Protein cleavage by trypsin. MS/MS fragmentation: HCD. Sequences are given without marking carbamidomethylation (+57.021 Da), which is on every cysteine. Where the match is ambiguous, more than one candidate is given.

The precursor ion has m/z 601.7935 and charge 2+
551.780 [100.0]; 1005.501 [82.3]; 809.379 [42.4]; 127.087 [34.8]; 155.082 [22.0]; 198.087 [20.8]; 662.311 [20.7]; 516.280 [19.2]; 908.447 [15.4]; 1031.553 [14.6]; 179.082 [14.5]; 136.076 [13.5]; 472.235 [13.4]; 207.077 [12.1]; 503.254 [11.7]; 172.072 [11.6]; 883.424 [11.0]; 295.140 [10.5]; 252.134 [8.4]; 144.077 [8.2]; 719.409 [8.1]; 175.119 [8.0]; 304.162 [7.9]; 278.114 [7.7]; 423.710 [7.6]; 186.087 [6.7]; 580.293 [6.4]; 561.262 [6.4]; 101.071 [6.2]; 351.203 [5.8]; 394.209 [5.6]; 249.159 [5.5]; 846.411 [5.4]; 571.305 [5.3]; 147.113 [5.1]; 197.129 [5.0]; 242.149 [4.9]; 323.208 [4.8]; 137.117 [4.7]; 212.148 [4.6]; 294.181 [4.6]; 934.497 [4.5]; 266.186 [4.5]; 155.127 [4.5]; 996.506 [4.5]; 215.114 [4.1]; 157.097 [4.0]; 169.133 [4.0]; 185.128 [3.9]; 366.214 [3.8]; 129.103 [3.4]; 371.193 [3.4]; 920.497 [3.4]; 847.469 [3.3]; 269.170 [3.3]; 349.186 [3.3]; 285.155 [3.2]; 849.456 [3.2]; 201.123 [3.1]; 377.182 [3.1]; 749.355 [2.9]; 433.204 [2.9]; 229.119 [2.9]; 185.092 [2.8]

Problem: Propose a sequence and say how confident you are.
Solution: [Carbamyl]-GPPVFTQEER (secure, 99%)

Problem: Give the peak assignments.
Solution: 101.07 = imm(Q); 169.13 = internal PV-CO; 175.12 = y1; 197.13 = internal PV; 198.09 = b2; 294.18 = internal PPV; 295.14 = b3; 304.16 = y2; 366.21 = a4; 377.18 = internal FTQ; 394.21 = b4; 433.20 = y3; 503.25 = y8++; 551.78 = y9++; 561.26 = y4; 662.31 = y5; 809.38 = y6; 908.45 = y7; 1005.50 = y8

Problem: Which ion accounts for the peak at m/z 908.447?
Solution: Ion: y7. m/z: 908.447. Corresponds to the last 7 residues (VFTQEER), charge 1+.

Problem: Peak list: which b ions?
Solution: b2, b3 and b4.